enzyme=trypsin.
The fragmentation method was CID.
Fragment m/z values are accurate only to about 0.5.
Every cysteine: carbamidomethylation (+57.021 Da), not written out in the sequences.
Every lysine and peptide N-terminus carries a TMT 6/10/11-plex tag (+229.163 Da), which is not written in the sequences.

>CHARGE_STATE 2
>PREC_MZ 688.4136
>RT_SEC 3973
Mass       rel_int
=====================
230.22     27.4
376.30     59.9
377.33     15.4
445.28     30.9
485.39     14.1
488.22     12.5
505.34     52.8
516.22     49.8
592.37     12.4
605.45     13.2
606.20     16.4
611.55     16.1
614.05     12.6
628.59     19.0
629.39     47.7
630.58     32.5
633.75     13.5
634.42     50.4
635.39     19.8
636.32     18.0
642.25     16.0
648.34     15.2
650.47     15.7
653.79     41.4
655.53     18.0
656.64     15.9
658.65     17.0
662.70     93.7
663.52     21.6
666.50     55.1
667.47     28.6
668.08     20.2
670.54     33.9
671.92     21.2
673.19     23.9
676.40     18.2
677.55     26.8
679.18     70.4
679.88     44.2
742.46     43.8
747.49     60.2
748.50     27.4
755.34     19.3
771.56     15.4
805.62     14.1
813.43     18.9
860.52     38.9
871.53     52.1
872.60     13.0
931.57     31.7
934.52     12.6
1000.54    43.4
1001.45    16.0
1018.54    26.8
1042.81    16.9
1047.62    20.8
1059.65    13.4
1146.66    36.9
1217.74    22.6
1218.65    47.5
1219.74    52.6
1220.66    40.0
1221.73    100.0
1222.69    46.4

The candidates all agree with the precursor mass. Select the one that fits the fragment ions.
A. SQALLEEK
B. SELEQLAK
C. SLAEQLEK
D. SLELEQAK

Answer: A
Matched b and y ions per candidate: 13 for A, 3 for B, 6 for C and 4 for D.

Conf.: confident, 99%
Matched peaks: 376.30: y1+; 377.33: y1+ iso1; 445.28: b2+; 488.22: a3+ or y2-NH3+; 505.34: y2+; 516.22: b3+; 629.39: b4+; 634.42: y3+; 635.39: y3+ iso1; 679.18: parent-H2O++; 742.46: b5+; 747.49: y4+; 748.50: y4+ iso1; 860.52: y5+; 871.53: b6+; 872.60: b6+ iso1; 931.57: y6+; 1000.54: b7+; 1001.45: b7+ iso1; 1059.65: y7+